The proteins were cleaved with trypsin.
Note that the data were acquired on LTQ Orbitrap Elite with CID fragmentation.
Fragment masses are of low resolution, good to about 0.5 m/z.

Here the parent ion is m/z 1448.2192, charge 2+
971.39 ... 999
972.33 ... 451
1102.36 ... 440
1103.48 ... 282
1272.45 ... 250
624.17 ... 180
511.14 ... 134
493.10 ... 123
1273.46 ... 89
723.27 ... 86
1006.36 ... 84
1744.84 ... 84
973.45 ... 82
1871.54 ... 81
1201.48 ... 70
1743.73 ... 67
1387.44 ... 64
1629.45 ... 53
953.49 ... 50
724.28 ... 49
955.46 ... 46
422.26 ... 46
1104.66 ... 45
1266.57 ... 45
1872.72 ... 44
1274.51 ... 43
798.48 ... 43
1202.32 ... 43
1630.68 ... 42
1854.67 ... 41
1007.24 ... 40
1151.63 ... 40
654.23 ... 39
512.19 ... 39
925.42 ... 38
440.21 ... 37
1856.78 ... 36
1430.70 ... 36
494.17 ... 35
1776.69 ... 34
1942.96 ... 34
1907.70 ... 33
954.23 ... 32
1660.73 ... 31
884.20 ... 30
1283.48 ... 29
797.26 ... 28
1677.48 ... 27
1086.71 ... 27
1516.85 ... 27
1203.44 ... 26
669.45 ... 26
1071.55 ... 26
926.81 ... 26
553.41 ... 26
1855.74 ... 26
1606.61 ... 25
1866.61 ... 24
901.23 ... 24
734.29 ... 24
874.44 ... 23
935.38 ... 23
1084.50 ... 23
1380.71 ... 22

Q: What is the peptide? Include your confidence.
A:
1. (pyro)-QLQSALVETAQNNQDAVMPGYTHLQR, 0.99

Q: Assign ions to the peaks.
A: 422.26 [b4-H2O], 440.21 [b4], 493.10 [b5-H2O], 511.14 [b5], 512.19 [b5 13C], 553.41 [y4], 624.17 [b6], 654.23 [y5], 723.27 [b7], 724.28 [b7 13C], 874.44 [y7], 925.42 [a9], 935.38 [b9-H2O], 971.39 [y8], 972.33 [y8 13C], 1006.36 [b10-H2O], 1084.50 [y9-H2O], 1102.36 [y9], 1103.48 [y9 13C], 1201.48 [y10], 1202.32 [y10 13C], 1266.57 [b12], 1272.45 [y11], 1273.46 [y11 13C], 1380.71 [b13], 1387.44 [y12], 1606.61 [b15-NH3], 1743.73 [y15], 1744.84 [y15 13C], 1776.69 [b17-NH3], 1854.67 [y16-NH3], 1855.74 [y16-NH3 13C], 1871.54 [y16], 1872.72 [y16 13C], 1907.70 [b18-NH3], 1942.96 [y17]